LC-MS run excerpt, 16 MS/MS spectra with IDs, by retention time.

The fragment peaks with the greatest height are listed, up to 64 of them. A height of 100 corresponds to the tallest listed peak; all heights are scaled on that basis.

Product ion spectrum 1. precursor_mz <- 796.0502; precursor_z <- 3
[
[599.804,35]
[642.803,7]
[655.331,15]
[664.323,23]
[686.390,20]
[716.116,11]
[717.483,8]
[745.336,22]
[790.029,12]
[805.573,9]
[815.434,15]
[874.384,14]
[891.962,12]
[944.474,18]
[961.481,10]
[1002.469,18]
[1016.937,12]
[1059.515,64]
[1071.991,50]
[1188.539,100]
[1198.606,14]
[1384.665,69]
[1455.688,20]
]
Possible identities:
#1 SRTIEVEEDEPVKEGEEGEPK - 0.90
Precursor mass error: +4.4 ppm | Intensity explained: 82% | Order taken from the database: S1-V6, P11-V12, G15-E19, P20-K21
Peak labels:
1188.539	b10
1384.665	b12
1059.515	b9
1071.991	b19(2+)
599.804	y11(2+)
664.323	y12(2+)
745.336	y7
686.390	b6
944.474	b8
1002.469	y9
815.434	b7
1198.606	y11
874.384	y8
790.029	prec-18(3+)

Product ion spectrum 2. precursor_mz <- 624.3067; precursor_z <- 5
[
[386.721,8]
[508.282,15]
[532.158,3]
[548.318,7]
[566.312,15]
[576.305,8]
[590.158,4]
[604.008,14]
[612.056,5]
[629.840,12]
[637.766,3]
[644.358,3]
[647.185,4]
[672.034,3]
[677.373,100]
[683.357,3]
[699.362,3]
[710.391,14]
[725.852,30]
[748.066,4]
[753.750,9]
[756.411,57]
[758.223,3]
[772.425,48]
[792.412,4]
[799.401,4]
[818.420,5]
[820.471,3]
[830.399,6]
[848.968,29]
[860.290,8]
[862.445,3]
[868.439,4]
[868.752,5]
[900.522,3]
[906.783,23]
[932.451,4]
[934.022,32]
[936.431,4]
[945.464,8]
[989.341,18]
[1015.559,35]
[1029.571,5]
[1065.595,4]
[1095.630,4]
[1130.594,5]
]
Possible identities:
#1 NVADDDDDEVYGLGKPQKEEKPVDAATAK - 0.90
Precursor mass error: +5.9 ppm | Intensity explained: 72% | Order taken from the database: N1-D4, P16-E19, P22-V23, D24-K29
Peak labels:
677.373	y19(3+)
756.411	y14(2+)
772.425	y8
1015.559	y19(2+)
934.022	y18(2+)
848.968	y16(2+)
906.783	y25(3+)
989.341	b9
566.312	y16(3+)
710.391	y20(3+)
604.008	y17(3+)
386.721	y8(2+)
860.290	b8
576.305	y6
1029.571	y10
868.439	y24(3+)
900.522	y9
699.362	y13-17(2+)
820.471	y15(2+)

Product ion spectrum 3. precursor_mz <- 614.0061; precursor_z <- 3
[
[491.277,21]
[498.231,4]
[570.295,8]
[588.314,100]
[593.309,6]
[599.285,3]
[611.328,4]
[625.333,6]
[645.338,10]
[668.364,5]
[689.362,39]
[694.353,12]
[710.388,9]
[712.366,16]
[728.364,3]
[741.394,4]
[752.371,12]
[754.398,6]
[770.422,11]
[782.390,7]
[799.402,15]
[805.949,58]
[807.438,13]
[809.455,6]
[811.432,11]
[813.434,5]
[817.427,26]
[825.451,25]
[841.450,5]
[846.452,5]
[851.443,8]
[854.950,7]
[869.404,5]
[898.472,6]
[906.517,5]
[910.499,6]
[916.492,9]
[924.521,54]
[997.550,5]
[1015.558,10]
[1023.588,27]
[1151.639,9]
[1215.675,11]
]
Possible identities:
#1 ITSSVHSIVVQTPSGTAR - 0.90
Precursor mass error: +6.2 ppm | Intensity explained: 65% | Order taken from the database: I1-T2, S3-H6, P13-R18
Peak labels:
588.314	y6
924.521	b9
689.362	y7
1023.588	b10
817.427	y8
825.451	b8
712.366	b7
807.438	b8-18
694.353	b7-18
1215.675	y12
1015.558	y10
916.492	y9
1151.639	b11
710.388	b14-17(2+)
854.950	y17-18(2+)
898.472	y9-18
625.333	b6
906.517	b9-18
813.434	y16(2+)
997.550	y10-18
668.364	y13-17(2+)

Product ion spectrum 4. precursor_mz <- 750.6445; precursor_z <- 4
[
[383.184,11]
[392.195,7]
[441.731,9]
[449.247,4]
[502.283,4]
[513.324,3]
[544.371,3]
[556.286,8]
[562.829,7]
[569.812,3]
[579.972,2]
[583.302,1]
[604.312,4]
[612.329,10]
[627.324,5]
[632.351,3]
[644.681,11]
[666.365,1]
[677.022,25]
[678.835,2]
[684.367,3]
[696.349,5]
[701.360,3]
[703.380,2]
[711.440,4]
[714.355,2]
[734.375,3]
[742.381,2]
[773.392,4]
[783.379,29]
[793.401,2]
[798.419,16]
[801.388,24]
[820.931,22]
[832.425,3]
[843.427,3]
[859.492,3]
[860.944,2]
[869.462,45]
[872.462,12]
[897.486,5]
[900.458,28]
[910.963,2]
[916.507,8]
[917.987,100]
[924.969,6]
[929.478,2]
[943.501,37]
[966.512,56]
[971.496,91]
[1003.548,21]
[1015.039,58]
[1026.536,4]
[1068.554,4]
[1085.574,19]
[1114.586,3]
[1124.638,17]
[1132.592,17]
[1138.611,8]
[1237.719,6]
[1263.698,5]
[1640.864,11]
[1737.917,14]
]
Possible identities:
#1 RVDAGGASSVAPPPPPPTNVESGGEEVAVKK - 0.99
Precursor mass error: +4.3 ppm | Intensity explained: 82% | Order taken from the database: R1-G6, P16-T18, N19-V20, G24-K31
Peak labels:
917.987	y18(2+)
971.496	b11
1015.039	y20(2+)
966.512	y19(2+)
869.462	y17(2+)
943.501	a11
783.379	b9-18
900.458	b10
677.022	y20(3+)
801.388	b9
820.931	y16(2+)
1003.548	y10
1132.592	y11
1737.917	y17
872.462	a10
644.681	y19(3+)
1640.864	y16
612.329	y18(3+)
441.731	b10-18(2+)
556.286	b6
916.507	y9
392.195	b9-18(2+)
696.349	b8-18
627.324	b7
502.283	y10(2+)
1068.554	b12
604.312	int. PPPPTN
449.247	y13(3+)
773.392	a9
859.492	y8
1114.586	y11-18
714.355	b8
579.972	y17(3+)
860.944	y17-17(2+)
583.302	b13(2+)

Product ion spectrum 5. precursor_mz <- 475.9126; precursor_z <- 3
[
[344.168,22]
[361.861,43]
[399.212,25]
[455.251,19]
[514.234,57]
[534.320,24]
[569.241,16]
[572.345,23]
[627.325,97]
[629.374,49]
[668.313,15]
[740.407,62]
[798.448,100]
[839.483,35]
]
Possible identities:
#1 QDVPM(ox)VIISHDR - 0.90
Precursor mass error: +5.4 ppm | Intensity explained: 55% | Order taken from the database: Q1-V3, P4-M5, S9-R12
Peak labels:
627.325	y5
740.407	y6
514.234	y4
361.861	y9(3+)
839.483	y7
569.241	b5-18
668.313	b6-18

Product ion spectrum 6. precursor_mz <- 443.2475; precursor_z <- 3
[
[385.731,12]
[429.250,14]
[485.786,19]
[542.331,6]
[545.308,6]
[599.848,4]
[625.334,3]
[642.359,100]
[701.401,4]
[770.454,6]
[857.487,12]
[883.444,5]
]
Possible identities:
#1 EDLLSKPEQIR - 0.99
Precursor mass error: +4.8 ppm | Intensity explained: 96% | Order taken from the database: E8-R11
Peak labels:
642.359	y5
485.786	y8(2+)
429.250	y7(2+)
857.487	y7
385.731	y6(2+)
542.331	y9(2+)
770.454	y6
545.308	y4
599.848	y10(2+)
625.334	y5-17

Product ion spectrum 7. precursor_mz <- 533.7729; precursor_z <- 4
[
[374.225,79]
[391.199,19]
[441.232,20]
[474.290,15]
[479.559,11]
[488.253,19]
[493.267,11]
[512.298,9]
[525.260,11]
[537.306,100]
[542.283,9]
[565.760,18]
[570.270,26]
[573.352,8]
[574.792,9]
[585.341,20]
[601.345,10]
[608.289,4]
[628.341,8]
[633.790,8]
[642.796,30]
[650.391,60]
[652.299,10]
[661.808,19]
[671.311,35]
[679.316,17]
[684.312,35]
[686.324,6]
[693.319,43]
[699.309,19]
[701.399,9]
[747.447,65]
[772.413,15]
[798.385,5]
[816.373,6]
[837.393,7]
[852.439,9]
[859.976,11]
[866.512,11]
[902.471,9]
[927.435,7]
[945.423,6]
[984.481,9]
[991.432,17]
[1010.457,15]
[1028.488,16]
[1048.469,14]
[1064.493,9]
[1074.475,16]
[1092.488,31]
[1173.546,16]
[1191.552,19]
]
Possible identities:
#1 GHVFEEM(ox)QRPGTPLYNIK - 0.90
Precursor mass error: +4.9 ppm | Intensity explained: 55% | Order taken from the database: G1-F4, M7-R9, P10-G11, Y15-K18
Peak labels:
537.306	y4
374.225	y6(2+)
747.447	y6
650.391	y5
693.319	b12(2+)
684.312	b12-18(2+)
642.796	b11(2+)
570.270	b5
441.232	b4
488.253	int. PLYN
699.309	b6
391.199	int. LYN
565.760	b9(2+)
984.481	b17-18(2+)
633.790	b11-18(2+)
798.385	b14(2+)

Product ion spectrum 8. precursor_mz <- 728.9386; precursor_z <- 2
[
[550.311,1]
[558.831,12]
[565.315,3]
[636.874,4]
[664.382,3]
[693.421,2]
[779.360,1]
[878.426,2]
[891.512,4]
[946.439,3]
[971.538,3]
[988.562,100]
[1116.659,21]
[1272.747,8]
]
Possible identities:
#1 ALGVKPNLVIYNR - 0.99
Precursor mass error: +4.4 ppm | Intensity explained: 95% | Order taken from the database: G3-V4, N7-L8, I10-R13
Peak labels:
988.562	y8
1116.659	y9
558.831	y9(2+)
1272.747	y11
891.512	y7
636.874	y11(2+)
971.538	y8-17
664.382	y5
565.315	y4
693.421	y12(2+)

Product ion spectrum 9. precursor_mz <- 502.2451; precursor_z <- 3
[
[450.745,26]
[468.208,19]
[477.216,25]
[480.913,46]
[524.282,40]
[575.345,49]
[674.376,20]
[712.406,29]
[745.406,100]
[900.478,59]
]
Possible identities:
#1 M(ox)FYFSTHSLLDK - 0.90
Precursor mass error: +4.4 ppm | Intensity explained: 60% | Order taken from the database: M1-Y3, S5-T6, S8-K12
Peak labels:
900.478	y8
575.345	y5
480.913	prec-64(3+)
524.282	y9(2+)
712.406	y6
450.745	y8(2+)

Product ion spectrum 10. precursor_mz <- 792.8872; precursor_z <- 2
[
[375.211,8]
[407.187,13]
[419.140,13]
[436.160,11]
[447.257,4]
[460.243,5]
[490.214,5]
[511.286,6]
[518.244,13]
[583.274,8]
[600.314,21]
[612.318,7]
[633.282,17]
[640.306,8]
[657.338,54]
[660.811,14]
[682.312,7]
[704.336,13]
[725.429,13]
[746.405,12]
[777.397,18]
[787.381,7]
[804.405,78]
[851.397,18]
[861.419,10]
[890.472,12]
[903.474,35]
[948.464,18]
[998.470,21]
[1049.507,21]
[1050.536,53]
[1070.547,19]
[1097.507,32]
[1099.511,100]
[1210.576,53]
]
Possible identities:
#1 VFQC(cam)FVFGPNNAGK - 0.90
Precursor mass error: +2.8 ppm | Intensity explained: 42% | Order taken from the database: V1-Q3, P9-K14
Peak labels:
804.405	y8
657.338	y7
1050.536	y10
1210.576	y11
903.474	y9
600.314	y6
640.306	y7-17
787.381	y8-17
682.312	b5

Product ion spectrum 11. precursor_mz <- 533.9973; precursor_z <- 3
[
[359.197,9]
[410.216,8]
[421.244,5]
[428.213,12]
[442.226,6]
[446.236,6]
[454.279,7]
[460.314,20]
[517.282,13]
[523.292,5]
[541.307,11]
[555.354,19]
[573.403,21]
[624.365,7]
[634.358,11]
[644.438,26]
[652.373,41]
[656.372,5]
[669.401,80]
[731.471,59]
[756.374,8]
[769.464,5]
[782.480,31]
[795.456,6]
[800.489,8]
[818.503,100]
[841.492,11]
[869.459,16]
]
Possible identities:
#1 KVVVENISSALSILK - 0.99
Precursor mass error: +5.8 ppm | Intensity explained: 74% | Order taken from the database: K1-E5, S12-K15
Peak labels:
818.503	y8
669.401	b6
731.471	y7
652.373	b6-17
782.480	b7
644.438	y6
573.403	y5
460.314	y4
555.354	b5
359.197	int. ISSA
800.489	y8-18

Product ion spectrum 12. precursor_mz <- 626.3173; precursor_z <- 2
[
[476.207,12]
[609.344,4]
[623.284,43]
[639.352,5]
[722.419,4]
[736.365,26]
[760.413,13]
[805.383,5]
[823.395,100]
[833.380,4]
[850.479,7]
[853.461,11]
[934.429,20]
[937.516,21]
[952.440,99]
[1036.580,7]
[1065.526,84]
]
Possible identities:
#1 SVIESLFEDGR - 0.99
Precursor mass error: +4.6 ppm | Intensity explained: 84% | Order taken from the database: S1-V2, E8-R11
Peak labels:
823.395	y7
952.440	y8
1065.526	y9
623.284	y5
736.365	y6
934.429	y8-18
476.207	y4
805.383	y7-18

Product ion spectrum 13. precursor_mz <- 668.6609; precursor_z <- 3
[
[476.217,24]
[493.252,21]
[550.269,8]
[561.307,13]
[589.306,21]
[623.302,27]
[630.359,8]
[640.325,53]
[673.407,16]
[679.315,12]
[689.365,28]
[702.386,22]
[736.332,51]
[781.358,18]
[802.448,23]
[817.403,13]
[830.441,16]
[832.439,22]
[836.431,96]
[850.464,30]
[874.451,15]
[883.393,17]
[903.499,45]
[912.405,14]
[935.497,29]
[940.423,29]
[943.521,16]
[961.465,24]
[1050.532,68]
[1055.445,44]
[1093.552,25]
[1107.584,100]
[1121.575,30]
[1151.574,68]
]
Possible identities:
#1 QHNIFPLVDGFGEYDPR - 0.99
Precursor mass error: +3.6 ppm | Intensity explained: 35% | Order taken from the database: Q1-I4, P6-L7, Y14-R17
Peak labels:
640.325	b5
736.332	y6
1055.445	y9
850.464	b7
1121.575	b10
940.423	y8
623.302	b5-17
476.217	b4-17
832.439	b7-18
493.252	b4
883.393	y7
679.315	y5
550.269	y4

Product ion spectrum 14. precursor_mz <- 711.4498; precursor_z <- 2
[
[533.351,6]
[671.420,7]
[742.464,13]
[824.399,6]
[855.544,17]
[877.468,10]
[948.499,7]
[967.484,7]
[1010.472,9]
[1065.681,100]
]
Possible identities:
#1 GLSVPIIAGQVVLR - 0.90
Precursor mass error: +5.9 ppm | Intensity explained: 79% | Protein: Protein TRIGALACTOSYLDIACYLGLYCEROL 1, chloroplastic (TGD1, Q8L4R0) | Order taken from the database: G1-V4, P5-I6, G9-R14
Peak labels:
1065.681	y10
855.544	y8
742.464	y7
671.420	y6
533.351	y10(2+)

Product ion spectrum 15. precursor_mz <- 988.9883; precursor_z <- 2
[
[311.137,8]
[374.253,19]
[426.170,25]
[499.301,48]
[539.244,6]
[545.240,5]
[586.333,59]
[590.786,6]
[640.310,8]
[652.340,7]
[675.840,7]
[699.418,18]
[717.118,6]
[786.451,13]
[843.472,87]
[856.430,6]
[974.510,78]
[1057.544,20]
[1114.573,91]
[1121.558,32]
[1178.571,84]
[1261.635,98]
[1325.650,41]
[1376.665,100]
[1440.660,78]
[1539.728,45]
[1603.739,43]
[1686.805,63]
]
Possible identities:
#1 LIFYDFGM(ox)MGSISPNIR - 0.95
Precursor mass error: +4.3 ppm | Intensity explained: 94% | Order taken from the database: L1-F3, P14-R17
Peak labels:
1376.665	y13-64
1261.635	y12-64
1114.573	y11-64
843.472	y8
1178.571	y11
1440.660	y13
974.510	y9
1686.805	y15-64
586.333	y5
499.301	y4
1539.728	y14-64
1603.739	y14
1325.650	y12
1121.558	y10
426.170	int. FYD
1057.544	y10-64
699.418	y6
786.451	y7
652.340	b5
856.430	b7

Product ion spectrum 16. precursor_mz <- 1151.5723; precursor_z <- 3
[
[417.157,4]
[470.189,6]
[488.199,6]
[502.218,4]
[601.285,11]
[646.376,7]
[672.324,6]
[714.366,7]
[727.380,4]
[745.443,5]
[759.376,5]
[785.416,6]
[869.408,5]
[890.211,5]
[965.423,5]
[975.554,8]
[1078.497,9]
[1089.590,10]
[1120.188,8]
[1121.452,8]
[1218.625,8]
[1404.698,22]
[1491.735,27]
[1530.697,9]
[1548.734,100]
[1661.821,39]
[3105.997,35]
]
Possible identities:
#1 DVDSALIASSSEGADFLILGSGEEDTQVADSLLK - 0.90
Precursor mass error: +6.4 ppm | Intensity explained: 70% | Order taken from the database: D1-S4, S9-I18, G22-E23, D25-Q27, A29-K34
Peak labels:
1548.734	y15
1661.821	y16
1491.735	y14
1404.698	y13
601.285	b6
1089.590	y10
1218.625	y11
646.376	y6
714.366	b7
488.199	b5
470.189	b5-18
785.416	b8
745.443	y7
417.157	b4

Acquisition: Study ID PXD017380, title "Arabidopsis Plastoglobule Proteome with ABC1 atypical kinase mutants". The material is from Arabidopsis thaliana. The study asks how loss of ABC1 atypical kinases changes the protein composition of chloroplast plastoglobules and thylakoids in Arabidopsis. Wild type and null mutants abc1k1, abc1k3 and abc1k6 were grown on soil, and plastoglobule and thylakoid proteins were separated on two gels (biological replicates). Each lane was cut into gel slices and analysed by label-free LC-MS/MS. The peptides result from digestion with trypsin. Acquisition was done on Q Exactive.